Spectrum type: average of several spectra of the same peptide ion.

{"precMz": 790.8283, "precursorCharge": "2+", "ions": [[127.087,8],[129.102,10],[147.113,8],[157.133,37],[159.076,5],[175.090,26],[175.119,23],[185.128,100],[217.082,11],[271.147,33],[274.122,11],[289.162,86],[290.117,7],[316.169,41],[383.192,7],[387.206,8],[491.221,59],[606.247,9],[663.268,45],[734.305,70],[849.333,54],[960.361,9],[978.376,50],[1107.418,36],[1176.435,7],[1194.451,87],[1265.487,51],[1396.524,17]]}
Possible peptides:
- IAMASEEDAGDSDNR	0.99
PTMs: none | Elemental formula: C60H97N19O29S | Calculated monoisotopic mass: 1579.6420 Da | Matched intensity: 94% | Bond coverage: 12 of 14 | Protein: Flagellar hook-associated protein 1 (flgK, P33235) | Organism: Escherichia coli | Stretches of unproven order: I1-A2, S12-D13
Interpreted peaks:
mz,ion
157.133,a2
159.076,internal AS
175.119,y1
185.128,b2
217.082,internal SE
271.147,y2-H2O
274.122,internal AMA
289.162,y2
290.117,internal MAS
316.169,b3
387.206,b4
491.221,y4
606.247,y5
663.268,y6
734.305,y7
849.333,y8
960.361,y9-H2O
978.376,y9
1107.418,y10
1176.435,y11-H2O
1194.451,y11
1265.487,y12
1396.524,y13

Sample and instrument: The sample was taken from Escherichia coli. Fragmentation: HCD.